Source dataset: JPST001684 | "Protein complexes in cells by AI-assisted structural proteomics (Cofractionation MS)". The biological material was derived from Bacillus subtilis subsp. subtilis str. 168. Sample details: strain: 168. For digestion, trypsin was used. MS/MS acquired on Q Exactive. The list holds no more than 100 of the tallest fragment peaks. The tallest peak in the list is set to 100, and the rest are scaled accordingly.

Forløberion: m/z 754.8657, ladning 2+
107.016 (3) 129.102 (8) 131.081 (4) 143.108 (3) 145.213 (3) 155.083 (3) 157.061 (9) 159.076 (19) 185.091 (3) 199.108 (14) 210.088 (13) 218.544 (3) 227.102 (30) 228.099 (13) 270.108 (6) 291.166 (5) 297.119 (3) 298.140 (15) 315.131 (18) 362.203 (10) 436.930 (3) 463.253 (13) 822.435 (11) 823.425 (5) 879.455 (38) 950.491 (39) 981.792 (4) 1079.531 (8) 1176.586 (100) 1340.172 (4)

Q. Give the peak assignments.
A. y3 +GSK 291.166 | y4 +A 362.203 | y5 +T 463.253 | y8 +PYV 822.435 | y9 +G 879.455 | y10 +A 950.491 | y11 +E 1079.531 | y12 +P 1176.586 | b2 +AS 159.076 | y1-H2O 129.102 | b3-H2O 228.099 | b4-H2O 315.131 | a2 131.081 | GP internal 155.083 | SP internal 185.091 | PE-CO internal 199.108 | PE internal 227.102 | PEA internal 298.140

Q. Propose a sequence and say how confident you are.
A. ASSSPEAGPYVTAGSK - near certain, 99%